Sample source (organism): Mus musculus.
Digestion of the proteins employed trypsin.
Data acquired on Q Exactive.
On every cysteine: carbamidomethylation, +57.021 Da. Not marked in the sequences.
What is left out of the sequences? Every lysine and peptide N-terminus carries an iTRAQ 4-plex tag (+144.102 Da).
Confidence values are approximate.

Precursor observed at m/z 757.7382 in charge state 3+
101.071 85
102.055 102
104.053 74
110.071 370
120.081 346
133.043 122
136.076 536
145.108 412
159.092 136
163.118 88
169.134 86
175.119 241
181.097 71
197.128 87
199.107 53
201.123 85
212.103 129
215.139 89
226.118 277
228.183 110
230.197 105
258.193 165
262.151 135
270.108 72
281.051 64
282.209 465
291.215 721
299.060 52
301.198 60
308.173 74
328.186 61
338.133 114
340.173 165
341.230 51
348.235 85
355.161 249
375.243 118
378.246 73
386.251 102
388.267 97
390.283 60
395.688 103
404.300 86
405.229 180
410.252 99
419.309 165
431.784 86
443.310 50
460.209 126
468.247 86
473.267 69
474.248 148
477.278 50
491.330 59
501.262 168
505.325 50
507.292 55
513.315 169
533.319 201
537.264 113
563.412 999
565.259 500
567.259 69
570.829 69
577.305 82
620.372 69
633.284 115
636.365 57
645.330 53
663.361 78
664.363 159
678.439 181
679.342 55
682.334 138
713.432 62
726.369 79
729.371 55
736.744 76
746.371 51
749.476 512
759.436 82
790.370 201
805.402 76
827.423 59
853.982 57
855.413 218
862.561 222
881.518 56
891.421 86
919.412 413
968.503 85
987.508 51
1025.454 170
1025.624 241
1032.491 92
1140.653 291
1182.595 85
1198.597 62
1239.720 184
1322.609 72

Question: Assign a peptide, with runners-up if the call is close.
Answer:
1. LM(ox)CPQEIVDYIADKK: 0.99

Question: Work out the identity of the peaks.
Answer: 101.07 (Imm-Q), 102.06 (Imm-E), 104.05 (Imm-M), 133.04 (Imm-C(cam)), 136.08 (Imm-Y), 145.11 (whole tag), 226.12 (PQ internal), 230.20 (a1), 258.19 (b1), 282.21 (y2++), 291.22 (y1), 328.19 (IVD internal), 341.23 (b2-CH4SO), 355.16 (PQE internal), 375.24 (y4++), 405.23 (b2), 431.78 (y5++), 468.25 (PQEI internal), 501.26 (b3-CH4SO), 513.32 (y6++), 537.26 (a3), 563.41 (y2), 565.26 (b3), 570.83 (y7++), 678.44 (y3), 726.37 (b5-CH4SO), 749.48 (y4), 790.37 (b5), 853.98 (y12++), 855.41 (b6-CH4SO), 862.56 (y5), 891.42 (a6), 919.41 (b6), 968.50 (b7-CH4SO), 1025.62 (y6), 1032.49 (b7), 1140.65 (y7), 1182.60 (b9-CH4SO), 1239.72 (y8)